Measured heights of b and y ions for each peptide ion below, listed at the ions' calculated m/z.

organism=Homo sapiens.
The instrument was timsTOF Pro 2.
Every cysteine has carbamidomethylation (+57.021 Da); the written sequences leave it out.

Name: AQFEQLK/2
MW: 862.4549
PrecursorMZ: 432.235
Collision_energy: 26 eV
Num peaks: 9
260.1969 10 y2
347.1714 3 b3
388.2554 4 y3
476.2140 7 b4
517.2980 15 y4
604.2726 3 b5
664.3665 100 y5
717.3566 8 b6
792.4250 10 y6

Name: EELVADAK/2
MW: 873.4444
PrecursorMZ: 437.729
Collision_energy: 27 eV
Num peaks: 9
218.1499 33 y2
259.0925 47 b2
333.1768 32 y3
372.1765 25 b3
404.2140 100 y4
471.2449 31 b4
503.2824 89 y5
616.3665 97 y6
745.4091 23 y7

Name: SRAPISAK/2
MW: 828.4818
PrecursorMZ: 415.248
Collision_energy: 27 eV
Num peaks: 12
218.1499 12 y2
244.1404 19 b2
305.1819 21 y3
315.1775 61 b3
412.2303 18 b4
418.2660 9 y4
515.3188 23 y5
525.3143 98 b5
586.3559 42 y6
612.3464 100 b6
683.3835 79 b7
742.4570 10 y7